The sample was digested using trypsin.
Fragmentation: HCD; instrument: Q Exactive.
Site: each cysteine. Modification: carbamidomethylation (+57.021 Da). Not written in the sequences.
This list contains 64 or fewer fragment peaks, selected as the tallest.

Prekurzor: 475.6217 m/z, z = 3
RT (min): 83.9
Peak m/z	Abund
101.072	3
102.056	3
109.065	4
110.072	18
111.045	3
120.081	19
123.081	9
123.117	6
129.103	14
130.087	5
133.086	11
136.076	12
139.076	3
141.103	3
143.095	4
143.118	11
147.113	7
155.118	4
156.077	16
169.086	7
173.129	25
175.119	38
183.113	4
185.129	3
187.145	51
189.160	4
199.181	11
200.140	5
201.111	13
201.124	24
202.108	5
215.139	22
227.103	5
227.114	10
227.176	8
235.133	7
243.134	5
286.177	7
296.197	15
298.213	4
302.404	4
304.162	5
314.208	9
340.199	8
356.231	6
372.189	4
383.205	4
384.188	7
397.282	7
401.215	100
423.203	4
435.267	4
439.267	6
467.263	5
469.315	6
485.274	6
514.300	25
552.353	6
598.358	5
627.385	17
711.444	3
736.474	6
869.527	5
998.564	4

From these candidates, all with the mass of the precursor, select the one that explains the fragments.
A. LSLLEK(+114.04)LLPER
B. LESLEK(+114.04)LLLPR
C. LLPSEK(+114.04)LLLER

A
How many b and y ions match? 11 for A, 2 for B and 3 for C.

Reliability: almost certain, 99%
Identified fragments: 102.056 = immonium E, 173.129 = a2, 175.119 = y1, 183.113 = b2-H2O, 199.181 = int LL-CO, 201.111 = y3^2, 201.124 = b2, 215.139 = int LE-CO, 227.103 = int PE, 227.176 = int LL, 243.134 = int LE, 296.197 = b3-H2O, 304.162 = y2, 314.208 = b3, 356.231 = int K(+114.04)L, 372.189 = int EK(+114.04), 383.205 = y3-H2O, 384.188 = y3-NH3, 401.215 = y3, 435.267 = y6^2, 467.263 = int LEK(+114.04)-H2O, 469.315 = int K(+114.04)LL, 485.274 = int LEK(+114.04), 514.300 = y4, 598.358 = int LLEK(+114.04), 627.385 = y5, 869.527 = y6, 998.564 = y7